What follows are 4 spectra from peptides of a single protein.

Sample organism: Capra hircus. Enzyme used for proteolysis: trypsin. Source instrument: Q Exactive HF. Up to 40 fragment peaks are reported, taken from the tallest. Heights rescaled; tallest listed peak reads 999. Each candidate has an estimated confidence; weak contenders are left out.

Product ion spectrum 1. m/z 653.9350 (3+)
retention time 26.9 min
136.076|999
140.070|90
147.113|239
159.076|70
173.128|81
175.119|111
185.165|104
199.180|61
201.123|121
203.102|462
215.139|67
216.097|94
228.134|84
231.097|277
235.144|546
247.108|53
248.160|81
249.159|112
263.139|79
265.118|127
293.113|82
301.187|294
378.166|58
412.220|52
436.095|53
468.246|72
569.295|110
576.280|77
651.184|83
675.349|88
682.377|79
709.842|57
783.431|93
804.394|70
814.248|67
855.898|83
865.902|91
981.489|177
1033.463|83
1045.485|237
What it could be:
#1 SQC[+57.0215]DC[+57.0215]YINDEVM[+15.9949]QPGK 0.99
Peak annotations:
* 136.076 = immonium Y
* 147.113 = y1
* 216.097 = b2
* 301.187 = y3
* 412.220 = y4-17
* 436.095 = int(C[+57.0215]DC[+57.0215])
* 576.280 = y5
* 651.184 = b5
* 675.349 = y6
* 804.394 = y7
* 814.248 = b6
* 1033.463 = y9

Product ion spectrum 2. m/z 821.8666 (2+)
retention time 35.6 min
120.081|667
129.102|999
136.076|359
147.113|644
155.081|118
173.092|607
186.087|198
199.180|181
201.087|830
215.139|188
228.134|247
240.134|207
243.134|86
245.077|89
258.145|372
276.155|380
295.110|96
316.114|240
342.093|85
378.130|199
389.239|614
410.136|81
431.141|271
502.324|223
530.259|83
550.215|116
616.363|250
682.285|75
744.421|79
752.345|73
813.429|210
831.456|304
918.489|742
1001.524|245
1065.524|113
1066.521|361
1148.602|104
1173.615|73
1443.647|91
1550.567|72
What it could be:
#1 AEDDFM[+15.9949]SSQNILEK 0.99
Peak annotations:
* 120.081 = immonium F
* 129.102 = y1-18
* 147.113 = y1
* 173.092 = a2
* 201.087 = b2
* 215.139 = int(LE-28)
* 228.134 = int(NI)
* 243.134 = int(LE)
* 245.077 = int(ED)
* 258.145 = y2-18
* 276.155 = y2
* 295.110 = int(FM[+15.9949])
* 316.114 = b3
* 378.130 = int(DDF)
* 389.239 = y3
* 410.136 = int(DFM[+15.9949])
* 431.141 = b4
* 502.324 = y4
* 616.363 = y5
* 744.421 = y6
* 831.456 = y7
* 918.489 = y8
* 1001.524 = y9-64
* 1065.524 = y9

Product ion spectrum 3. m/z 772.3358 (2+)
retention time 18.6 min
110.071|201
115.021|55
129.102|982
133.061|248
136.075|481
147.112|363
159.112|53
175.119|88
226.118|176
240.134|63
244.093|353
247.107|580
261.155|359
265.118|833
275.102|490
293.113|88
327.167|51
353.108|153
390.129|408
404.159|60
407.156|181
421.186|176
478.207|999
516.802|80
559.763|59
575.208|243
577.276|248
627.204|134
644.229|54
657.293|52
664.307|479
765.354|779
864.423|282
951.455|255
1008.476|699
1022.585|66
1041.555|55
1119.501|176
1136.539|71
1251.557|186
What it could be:
#1 EYDQGSVTSVGC[+57.0215]NK 0.99
Peak annotations:
* 129.102 = y1-18
* 136.075 = immonium Y
* 147.112 = y1
* 244.093 = int(DQ)
* 261.155 = y2
* 265.118 = a2
* 275.102 = b2-18
* 293.113 = b2
* 390.129 = b3-18
* 404.159 = y3-17
* 407.156 = int(YDQ)
* 421.186 = y3
* 478.207 = y4
* 559.763 = y11-18^2+
* 575.208 = b5-18
* 577.276 = y5
* 664.307 = y6
* 765.354 = y7
* 864.423 = y8
* 951.455 = y9
* 1008.476 = y10
* 1119.501 = y11-17
* 1136.539 = y11
* 1251.557 = y12

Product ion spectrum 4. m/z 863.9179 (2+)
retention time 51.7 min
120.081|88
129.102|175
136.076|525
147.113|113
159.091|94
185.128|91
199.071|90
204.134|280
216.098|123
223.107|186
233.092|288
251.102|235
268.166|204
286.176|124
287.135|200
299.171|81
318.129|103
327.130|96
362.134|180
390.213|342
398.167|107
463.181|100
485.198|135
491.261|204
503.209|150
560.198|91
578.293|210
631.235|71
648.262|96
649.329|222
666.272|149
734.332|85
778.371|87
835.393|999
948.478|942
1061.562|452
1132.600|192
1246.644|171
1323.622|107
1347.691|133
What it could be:
#1 YSETNAIIGEASTWGK 0.99
Peak annotations:
* 129.102 = y1-18
* 136.076 = immonium Y
* 147.113 = y1
* 159.091 = immonium W
* 185.128 = int(AI)
* 204.134 = y2
* 216.098 = int(TN)
* 223.107 = a2
* 233.092 = b2-18
* 251.102 = b2
* 287.135 = int(TNA)
* 299.171 = int(NAI)
* 318.129 = int(SET)
* 362.134 = b3-18
* 390.213 = y3
* 463.181 = b4-18
* 491.261 = y4
* 578.293 = y5
* 648.262 = b6-18
* 649.329 = y6
* 666.272 = b6
* 778.371 = y7
* 835.393 = y8
* 948.478 = y9
* 1061.562 = y10
* 1132.600 = y11
* 1246.644 = y12
* 1347.691 = y13

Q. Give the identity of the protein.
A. VWFD domain-containing protein (A0A8C2NQE2).

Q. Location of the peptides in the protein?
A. YSETNAIIGEASTWGK (20-35), AEDDFMSSQNILEK (491-504), SQCDCYINDEVMQPGK (612-627), EYDQGSVTSVGCNK (669-682).

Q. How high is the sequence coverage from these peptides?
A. They cover 60 of 1077 residues (6%).